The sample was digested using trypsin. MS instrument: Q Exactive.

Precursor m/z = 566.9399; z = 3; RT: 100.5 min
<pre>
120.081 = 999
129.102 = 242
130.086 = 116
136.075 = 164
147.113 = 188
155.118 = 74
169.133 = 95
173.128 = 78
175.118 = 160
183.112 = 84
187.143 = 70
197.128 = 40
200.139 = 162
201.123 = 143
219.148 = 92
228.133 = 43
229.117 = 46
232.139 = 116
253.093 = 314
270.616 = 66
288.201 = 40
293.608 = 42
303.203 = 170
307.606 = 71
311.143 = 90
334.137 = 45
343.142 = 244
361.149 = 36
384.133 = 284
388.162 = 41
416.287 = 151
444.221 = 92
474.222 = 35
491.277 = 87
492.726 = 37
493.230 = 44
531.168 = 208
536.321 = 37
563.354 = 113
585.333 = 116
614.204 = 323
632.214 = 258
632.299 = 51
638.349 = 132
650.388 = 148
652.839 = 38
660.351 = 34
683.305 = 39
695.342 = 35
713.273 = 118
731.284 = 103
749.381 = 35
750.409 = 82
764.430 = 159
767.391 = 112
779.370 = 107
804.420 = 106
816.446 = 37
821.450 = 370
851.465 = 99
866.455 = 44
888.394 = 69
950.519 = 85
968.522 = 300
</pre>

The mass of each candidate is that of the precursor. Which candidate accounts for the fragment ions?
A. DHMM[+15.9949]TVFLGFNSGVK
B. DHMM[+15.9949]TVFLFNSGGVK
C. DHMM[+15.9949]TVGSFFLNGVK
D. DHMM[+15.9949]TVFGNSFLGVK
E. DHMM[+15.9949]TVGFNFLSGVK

Best fit: D

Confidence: 95%
Annotated peaks:
m/z 120.081: imm(F)
m/z 821.450: y8
m/z 614.204: b5-H2O
m/z 253.093: b2
m/z 968.522: y9
m/z 384.133: b3
m/z 632.214: b5
m/z 129.102: y1-H2O
m/z 531.168: b4
m/z 147.113: y1
m/z 303.203: y3
m/z 764.430: y7
m/z 416.287: y4
m/z 650.388: y6
m/z 201.123: internal TV
m/z 713.273: b6-H2O
m/z 130.086: y1-NH3
m/z 563.354: y5
m/z 804.420: y8-NH3
m/z 731.284: b6
m/z 183.112: internal TV-H2O
m/z 173.128: internal TV-CO
m/z 307.606: b5-H2O(2+)